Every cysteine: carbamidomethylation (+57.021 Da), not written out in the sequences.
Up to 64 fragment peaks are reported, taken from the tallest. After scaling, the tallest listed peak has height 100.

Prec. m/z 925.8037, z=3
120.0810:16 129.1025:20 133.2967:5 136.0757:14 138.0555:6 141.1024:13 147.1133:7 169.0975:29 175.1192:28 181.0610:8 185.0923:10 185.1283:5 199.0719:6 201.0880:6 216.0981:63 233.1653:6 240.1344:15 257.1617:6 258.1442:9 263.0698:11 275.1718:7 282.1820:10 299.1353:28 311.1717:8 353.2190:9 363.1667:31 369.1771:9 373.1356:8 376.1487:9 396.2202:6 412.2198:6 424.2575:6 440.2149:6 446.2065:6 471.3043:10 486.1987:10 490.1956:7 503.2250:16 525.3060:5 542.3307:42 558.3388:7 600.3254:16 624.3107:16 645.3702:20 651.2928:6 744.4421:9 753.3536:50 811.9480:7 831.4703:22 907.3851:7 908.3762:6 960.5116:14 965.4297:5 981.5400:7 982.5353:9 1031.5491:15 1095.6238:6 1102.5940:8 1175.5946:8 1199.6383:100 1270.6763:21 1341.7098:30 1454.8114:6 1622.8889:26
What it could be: {"SQFIDM(ox)LNSTPAIAAPAAESVSSPAKR": 0.99}
PTMs: oxidation on M6; Elemental formula: C119H195N33O41S; Monoisotopic mass: 2774.3909 Da; Precursor error: -0.6 ppm; Share of listed intensity explained: 63%; Backbone bonds with an ion: 16 of 26; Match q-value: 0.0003; Taxon: Treponema denticola; Neutral mass: 2774.389 Da; Order not fixed by the main ion series: S1-Q2, I4-T10, P11-A12, P24-K26
Matched peaks: y1 (175.1192), y4 (471.3043), y5 (558.3388), y6 (645.3702), y7 (744.4421), y8 (831.4703), y9 (960.5116), y10 (1031.5491), y11 (1102.5940), y12 (1199.6383), y12 2+ (600.3254), y13 (1270.6763), y14 (1341.7098), y15 (1454.8114), y17 (1622.8889), y17 2+ (811.9480), b2 (216.0981), b3 (363.1667), b2-NH3 (199.0719), int. PA-CO (141.1024), int. PA (169.0975), int. SP (185.0923), int. AI (185.1283), int. AE (201.0880), int. AAP (240.1344), int. DM(ox) (263.0698), int. PAI (282.1820), int. AAPA (311.1717), int. PAIA (353.2190), int. PAAE (369.1771), int. PAIAA (424.2575), int. DM(ox)LN (490.1956), immonium F (120.0810)

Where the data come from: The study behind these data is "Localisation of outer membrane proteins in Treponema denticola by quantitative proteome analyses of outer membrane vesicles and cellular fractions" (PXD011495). Sample: Treponema denticola ATCC 35405. Label-free proteomics of Treponema denticola outer membrane vesicles and cellular fractions to localise outer membrane proteins and lipoproteins. Whole cell samples are compared with other fractions across replicates. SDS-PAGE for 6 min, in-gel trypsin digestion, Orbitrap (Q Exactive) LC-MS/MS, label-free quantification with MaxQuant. Digestion enzyme: trypsin. Fragmentation: HCD; instrument: Q Exactive.